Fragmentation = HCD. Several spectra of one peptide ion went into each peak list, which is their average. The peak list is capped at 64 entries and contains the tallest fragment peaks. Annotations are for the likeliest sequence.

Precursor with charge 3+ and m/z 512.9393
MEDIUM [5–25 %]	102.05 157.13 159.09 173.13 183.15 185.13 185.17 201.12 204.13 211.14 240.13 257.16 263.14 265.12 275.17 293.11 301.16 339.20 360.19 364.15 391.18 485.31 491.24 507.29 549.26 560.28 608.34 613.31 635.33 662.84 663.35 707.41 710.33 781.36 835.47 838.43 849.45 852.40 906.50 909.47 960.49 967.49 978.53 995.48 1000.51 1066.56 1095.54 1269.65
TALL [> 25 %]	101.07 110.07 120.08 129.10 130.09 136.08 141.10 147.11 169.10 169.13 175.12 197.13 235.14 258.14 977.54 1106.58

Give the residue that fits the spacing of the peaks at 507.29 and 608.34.
Peak-to-peak difference 101.05; matches threonine (T), residue mass 101.05.

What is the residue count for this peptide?
14 amino acid residues.

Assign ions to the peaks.
  507.29 y4
  608.34 y5 +T
  707.41 y6 +V
  835.47 y7 +Q
  906.50 y8 +A
  977.54 y9 +A
  1106.58 y10 +E
  1269.65 y11 +Y
  635.33 y11^2
  169.10 b2 +AP
  560.28 b5 +VYE
  613.31 b6-H2O
  141.10 a2
  339.20 internal PLQ
  360.19 internal PVY
  364.15 internal YEA
  101.07 immonium Q
  102.05 immonium E
  136.08 immonium Y
  978.53 y9 13C

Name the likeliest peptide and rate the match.
APVYEAAQVTPLQK, carrying a sodium ion in place of a proton (+21.982 Da) at an undetermined site, near certain, 99%

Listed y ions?
y4, y5, y6, y7, y8, y9, y10 and y11.

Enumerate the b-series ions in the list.
b2 and b5.

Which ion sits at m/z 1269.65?
The identity of the m/z 1269.65 peak is y11: the last 11 residues (YEAAQVTPLQK), charge 1+.